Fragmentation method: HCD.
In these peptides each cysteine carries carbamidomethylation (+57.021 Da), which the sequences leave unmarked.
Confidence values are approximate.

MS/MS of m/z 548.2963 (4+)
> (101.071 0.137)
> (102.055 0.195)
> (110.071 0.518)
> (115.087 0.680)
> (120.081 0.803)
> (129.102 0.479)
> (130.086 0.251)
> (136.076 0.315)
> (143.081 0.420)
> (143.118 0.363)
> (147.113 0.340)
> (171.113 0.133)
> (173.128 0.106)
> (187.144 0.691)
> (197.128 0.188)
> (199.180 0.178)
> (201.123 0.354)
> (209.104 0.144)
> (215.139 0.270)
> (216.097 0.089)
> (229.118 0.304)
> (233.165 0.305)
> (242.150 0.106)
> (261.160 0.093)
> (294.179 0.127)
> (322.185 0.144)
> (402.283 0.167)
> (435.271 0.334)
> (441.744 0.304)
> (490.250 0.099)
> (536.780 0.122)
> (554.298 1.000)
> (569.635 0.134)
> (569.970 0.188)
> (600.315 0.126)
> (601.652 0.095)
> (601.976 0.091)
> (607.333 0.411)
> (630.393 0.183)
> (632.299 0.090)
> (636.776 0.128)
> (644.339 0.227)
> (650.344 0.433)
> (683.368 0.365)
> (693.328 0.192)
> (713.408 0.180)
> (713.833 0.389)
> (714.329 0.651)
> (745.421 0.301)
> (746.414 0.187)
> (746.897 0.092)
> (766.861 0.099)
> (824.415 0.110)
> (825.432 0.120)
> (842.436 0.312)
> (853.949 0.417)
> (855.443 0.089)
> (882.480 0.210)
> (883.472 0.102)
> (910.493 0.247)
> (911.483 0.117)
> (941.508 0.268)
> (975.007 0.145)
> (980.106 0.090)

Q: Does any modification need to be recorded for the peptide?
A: Nope.

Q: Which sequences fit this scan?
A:
1. AAVELSQLRDPQHDLDRVK (99%)

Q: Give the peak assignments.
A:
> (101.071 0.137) imm(Q)
> (102.055 0.195) imm(E)
> (110.071 0.518) imm(H)
> (115.087 0.680) a2
> (120.081 0.803) n/a
> (129.102 0.479) y1-18
> (130.086 0.251) y1-17
> (136.076 0.315) n/a
> (143.081 0.420) b2
> (143.118 0.363) int. AV-28
> (147.113 0.340) y1
> (171.113 0.133) int. AV
> (173.128 0.106) int. LS-28
> (187.144 0.691) n/a
> (197.128 0.188) n/a
> (199.180 0.178) n/a
> (201.123 0.354) int. LS
> (209.104 0.144) n/a
> (215.139 0.270) n/a
> (216.097 0.089) int. SQ
> (229.118 0.304) int. VE
> (233.165 0.305) n/a
> (242.150 0.106) b3
> (261.160 0.093) n/a
> (294.179 0.127) n/a
> (322.185 0.144) n/a
> (402.283 0.167) y3
> (435.271 0.334) n/a
> (441.744 0.304) y7^2+
> (490.250 0.099) n/a
> (536.780 0.122) n/a
> (554.298 1.000) y9^2+
> (569.635 0.134) y14^3+
> (569.970 0.188) y14^3+ iso1
> (600.315 0.126) n/a
> (601.652 0.095) n/a
> (601.976 0.091) n/a
> (607.333 0.411) y15^3+
> (630.393 0.183) y5
> (632.299 0.090) n/a
> (636.776 0.128) n/a
> (644.339 0.227) n/a
> (650.344 0.433) y16^3+
> (683.368 0.365) y17^3+
> (693.328 0.192) n/a
> (713.408 0.180) n/a
> (713.833 0.389) n/a
> (714.329 0.651) n/a
> (745.421 0.301) y6
> (746.414 0.187) n/a
> (746.897 0.092) n/a
> (766.861 0.099) n/a
> (824.415 0.110) n/a
> (825.432 0.120) n/a
> (842.436 0.312) n/a
> (853.949 0.417) y14^2+
> (855.443 0.089) n/a
> (882.480 0.210) y7
> (883.472 0.102) n/a
> (910.493 0.247) y15^2+
> (911.483 0.117) n/a
> (941.508 0.268) n/a
> (975.007 0.145) y16^2+
> (980.106 0.090) n/a

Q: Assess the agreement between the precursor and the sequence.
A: The m/z should be 548.2961 in theory, so the error is +0.4 ppm.

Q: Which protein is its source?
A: Putative cytochrome b-c1 complex subunit Rieske-like protein 1 (UQCRFS1P1, P0C7P4), residues 197 to 215 (other genes whose proteins hold it: 1).

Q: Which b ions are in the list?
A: b2 and b3.